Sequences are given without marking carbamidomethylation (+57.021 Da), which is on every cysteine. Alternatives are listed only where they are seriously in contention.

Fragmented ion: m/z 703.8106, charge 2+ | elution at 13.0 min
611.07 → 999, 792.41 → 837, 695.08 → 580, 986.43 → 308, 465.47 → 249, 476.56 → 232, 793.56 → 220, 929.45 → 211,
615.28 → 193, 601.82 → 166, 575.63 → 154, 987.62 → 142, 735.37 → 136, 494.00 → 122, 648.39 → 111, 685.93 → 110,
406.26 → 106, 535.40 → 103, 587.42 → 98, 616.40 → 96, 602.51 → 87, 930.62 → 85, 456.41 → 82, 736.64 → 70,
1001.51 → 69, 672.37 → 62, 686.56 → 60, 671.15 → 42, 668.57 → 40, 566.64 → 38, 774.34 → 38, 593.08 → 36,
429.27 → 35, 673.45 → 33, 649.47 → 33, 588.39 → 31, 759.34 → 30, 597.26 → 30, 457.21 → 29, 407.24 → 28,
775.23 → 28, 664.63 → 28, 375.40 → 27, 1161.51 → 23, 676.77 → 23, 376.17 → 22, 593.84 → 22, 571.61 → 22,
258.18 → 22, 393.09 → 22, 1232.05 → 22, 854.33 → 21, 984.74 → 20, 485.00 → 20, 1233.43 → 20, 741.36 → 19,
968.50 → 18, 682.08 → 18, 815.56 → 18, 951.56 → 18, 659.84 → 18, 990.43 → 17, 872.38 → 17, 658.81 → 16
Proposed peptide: ADAYGHGSLECAR
Posterior probability: 0.99
PTMs: only the fixed ones
Molecular formula: C57H87N19O21S
Share of listed intensity explained: 81%
Bond coverage: 11 of 12
Species: Acetobacterium wieringae
Measured neutral mass: 1405.607 Da
Order not fixed by the main ion series: A12-R13
Annotated peaks: y3 406.26, y4 535.40, y5 648.39, y6 735.37, y7 792.41, y8 929.45, y8++ 465.47, y9 986.43, y9++ 494.00, y10++ 575.63, y11++ 611.07, y12++ 668.57, b3 258.18, b6 615.28, b7 672.37, b8 759.34, b9 872.38, b10 1001.51, b11 1161.51, y7-H2O 774.34, y8-H2O++ 456.41, y9-H2O 968.50, y11-H2O++ 601.82, b6-H2O 597.26, b8-H2O 741.36, b9-H2O 854.33, precursor-H2O++ 695.08, y3 iso1 407.24, b6 iso1 616.40, y5 iso1 649.47, b7 iso1 673.45, y7 iso1 793.56, y8 iso1 930.62, y9 iso1 987.62

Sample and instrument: The study covers Acetobacterium wieringae and Anaerotignum neopropionicum DSM 3847. The digestion used trypsin. Measured on LTQ Orbitrap (CID). Fragment m/z values are accurate only to about 0.5.